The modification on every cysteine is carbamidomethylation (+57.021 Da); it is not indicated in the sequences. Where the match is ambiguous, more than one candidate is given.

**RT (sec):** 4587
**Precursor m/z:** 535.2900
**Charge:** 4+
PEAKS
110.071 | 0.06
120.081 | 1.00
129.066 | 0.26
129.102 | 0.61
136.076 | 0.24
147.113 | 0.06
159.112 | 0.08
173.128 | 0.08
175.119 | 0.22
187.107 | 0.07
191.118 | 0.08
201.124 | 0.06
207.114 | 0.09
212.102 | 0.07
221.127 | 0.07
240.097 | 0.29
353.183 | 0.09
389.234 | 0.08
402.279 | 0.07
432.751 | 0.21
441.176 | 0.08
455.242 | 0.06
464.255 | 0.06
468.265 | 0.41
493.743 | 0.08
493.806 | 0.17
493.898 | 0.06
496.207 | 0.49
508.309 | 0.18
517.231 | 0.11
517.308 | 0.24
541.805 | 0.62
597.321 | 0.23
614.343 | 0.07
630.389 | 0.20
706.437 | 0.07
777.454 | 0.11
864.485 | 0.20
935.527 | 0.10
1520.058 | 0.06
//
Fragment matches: 175.119 y1, 402.279 y3, 517.308 y4, 630.389 y5, 777.454 y6, 389.234 y6^2, 864.485 y7, 432.751 y7^2, 935.527 y8, 468.265 y8^2, 541.805 y9^2, 464.255 b8^2, 597.321 y10-17^2, 240.097 b2-18, 353.183 b3-18, 455.242 b8-18^2, 173.128 int. SL-28, 201.124 int. SL, 120.081 imm. F
Leading candidate: EQIKSLNNQFASFIDKVR at M+1, leaning
Precursor neutral mass: 2137.131 Da (M+1 peak)

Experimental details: Species: Homo sapiens. The sample: clinical group: acute myeloid leukemia; method: Q Exactive LC-MS/MS. The sample was digested using trypsin. Fragmentation | HCD.